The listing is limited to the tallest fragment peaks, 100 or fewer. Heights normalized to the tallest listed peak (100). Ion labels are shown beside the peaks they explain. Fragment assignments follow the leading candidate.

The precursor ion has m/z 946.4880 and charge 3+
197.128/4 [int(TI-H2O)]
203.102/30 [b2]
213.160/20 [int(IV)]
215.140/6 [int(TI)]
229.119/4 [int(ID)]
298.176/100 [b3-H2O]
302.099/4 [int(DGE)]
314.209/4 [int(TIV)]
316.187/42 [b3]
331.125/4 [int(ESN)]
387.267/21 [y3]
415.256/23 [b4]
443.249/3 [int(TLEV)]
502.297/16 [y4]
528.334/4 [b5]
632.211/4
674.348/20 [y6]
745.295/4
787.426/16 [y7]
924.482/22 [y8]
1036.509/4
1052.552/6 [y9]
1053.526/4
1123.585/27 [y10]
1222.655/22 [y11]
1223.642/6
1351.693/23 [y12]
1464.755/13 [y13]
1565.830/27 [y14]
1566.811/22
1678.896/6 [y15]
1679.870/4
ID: TTIVIDGESNEITLEVAQHLGDDLVR
Match probability: 99%
Mods: none
Theoretical neutral mass: 2836.4454 Da
Intensity explained: 90%
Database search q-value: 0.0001
Neutral mass: 2836.442 Da
Stretches of unproven order: D6-E11, G21-D22, L24-R26

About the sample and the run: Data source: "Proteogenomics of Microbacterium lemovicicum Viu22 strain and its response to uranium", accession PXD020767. Sampled organism(s): Microbacterium sp. LEw-1055. Conditions of this sample: strain: Viu22. The proteins were cleaved with trypsin. The spectra were recorded on Q Exactive HF.